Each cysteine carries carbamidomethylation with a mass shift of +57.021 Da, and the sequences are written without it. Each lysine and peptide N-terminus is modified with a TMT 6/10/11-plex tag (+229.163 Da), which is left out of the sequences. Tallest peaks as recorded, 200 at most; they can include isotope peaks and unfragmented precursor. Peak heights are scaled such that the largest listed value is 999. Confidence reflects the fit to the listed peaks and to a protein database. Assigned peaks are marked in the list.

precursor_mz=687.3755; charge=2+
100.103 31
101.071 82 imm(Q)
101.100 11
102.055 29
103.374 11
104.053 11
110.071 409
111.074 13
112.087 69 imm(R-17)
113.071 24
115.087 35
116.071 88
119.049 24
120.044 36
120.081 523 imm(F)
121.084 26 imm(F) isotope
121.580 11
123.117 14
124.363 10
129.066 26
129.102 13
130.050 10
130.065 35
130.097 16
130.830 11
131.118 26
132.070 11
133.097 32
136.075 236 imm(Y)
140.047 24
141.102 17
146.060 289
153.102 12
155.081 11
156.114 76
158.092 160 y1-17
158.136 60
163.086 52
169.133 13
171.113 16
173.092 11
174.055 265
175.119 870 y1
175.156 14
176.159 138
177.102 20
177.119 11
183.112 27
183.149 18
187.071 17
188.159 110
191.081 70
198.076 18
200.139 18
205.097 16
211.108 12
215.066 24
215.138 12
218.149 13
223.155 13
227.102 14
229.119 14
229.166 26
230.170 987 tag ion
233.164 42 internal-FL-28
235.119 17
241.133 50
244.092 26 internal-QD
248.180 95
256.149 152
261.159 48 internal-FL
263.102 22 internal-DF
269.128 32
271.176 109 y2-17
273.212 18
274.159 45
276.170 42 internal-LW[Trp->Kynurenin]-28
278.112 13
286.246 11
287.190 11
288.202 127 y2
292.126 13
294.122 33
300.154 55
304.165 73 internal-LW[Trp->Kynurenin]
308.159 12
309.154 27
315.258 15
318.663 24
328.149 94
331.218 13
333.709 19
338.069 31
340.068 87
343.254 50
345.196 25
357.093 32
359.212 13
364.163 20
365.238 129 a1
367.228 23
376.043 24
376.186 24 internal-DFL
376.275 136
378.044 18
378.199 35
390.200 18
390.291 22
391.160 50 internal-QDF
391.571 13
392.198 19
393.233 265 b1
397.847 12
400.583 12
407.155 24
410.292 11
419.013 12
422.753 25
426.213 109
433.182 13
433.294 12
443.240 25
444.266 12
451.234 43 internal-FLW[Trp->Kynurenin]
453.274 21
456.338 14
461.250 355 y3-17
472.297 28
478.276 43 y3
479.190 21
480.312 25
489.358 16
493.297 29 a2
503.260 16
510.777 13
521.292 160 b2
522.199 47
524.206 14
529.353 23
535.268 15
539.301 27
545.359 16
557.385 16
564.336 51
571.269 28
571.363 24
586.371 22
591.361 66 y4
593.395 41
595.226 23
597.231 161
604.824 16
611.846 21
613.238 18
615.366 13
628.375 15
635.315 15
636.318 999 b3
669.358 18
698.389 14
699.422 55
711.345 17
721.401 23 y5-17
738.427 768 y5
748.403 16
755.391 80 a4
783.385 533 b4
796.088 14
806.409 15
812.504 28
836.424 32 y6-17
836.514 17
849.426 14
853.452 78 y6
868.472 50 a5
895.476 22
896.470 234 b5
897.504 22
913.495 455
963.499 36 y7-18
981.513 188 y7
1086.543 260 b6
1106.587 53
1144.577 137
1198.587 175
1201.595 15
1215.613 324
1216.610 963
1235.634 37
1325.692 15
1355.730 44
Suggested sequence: YQDFLW[Trp->Kynurenin]LR
Assignment confidence: fairly high, 90%
Modified residues: oxidation to kynurenine on W6 | Elemental formula: C63[13C]4H97N14[15N]O16 | Explained intensity: 52% | Bond coverage: 7 of 7 | From protein: PX domain-containing protein (NEMVEDRAFT_v1g87802, A7RNQ3) | Species: Nematostella vectensis | Residues the ladder does not order: none

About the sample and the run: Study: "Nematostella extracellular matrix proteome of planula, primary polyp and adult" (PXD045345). Sample origin: Nematostella vectensis. Peptides were produced with trypsin as the protease. Spectrometer: Q Exactive.